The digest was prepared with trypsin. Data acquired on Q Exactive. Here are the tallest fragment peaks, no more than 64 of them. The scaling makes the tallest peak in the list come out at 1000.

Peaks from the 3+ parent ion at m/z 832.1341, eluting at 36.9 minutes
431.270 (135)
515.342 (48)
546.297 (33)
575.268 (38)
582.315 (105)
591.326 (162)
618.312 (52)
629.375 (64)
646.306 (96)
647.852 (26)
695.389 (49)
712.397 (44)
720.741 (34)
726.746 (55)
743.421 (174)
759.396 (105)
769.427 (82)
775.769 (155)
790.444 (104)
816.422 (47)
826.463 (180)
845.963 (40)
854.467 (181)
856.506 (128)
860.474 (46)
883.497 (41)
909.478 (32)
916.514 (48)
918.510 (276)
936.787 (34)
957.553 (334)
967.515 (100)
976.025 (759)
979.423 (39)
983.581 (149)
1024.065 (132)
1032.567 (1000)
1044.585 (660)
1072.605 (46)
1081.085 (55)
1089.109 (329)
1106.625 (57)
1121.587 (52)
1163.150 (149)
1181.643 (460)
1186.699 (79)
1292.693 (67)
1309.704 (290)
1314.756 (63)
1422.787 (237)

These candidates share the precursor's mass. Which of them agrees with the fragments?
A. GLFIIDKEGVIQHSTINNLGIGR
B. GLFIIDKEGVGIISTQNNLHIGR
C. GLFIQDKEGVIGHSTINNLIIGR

GLFIIDKEGVIQHSTINNLGIGR, choice A. How many b and y ions match? 18 for A, 9 for B and 4 for C.

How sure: 99%
Peak assignments: 431.270 b4, 582.315 y11-H2O 2+, 591.326 y11 2+, 629.375 y6, 743.421 y7, 769.427 b14 2+, 826.463 p-NH3 3+, 854.467 y16 2+, 856.506 y8, 916.514 b8, 918.510 y17 2+, 957.553 y9, 967.515 y18-NH3 2+, 976.025 y18 2+, 1032.567 y19 2+, 1044.585 y10, 1072.605 b10, 1089.109 y20 2+, 1181.643 y11, 1309.704 y12, 1422.787 y13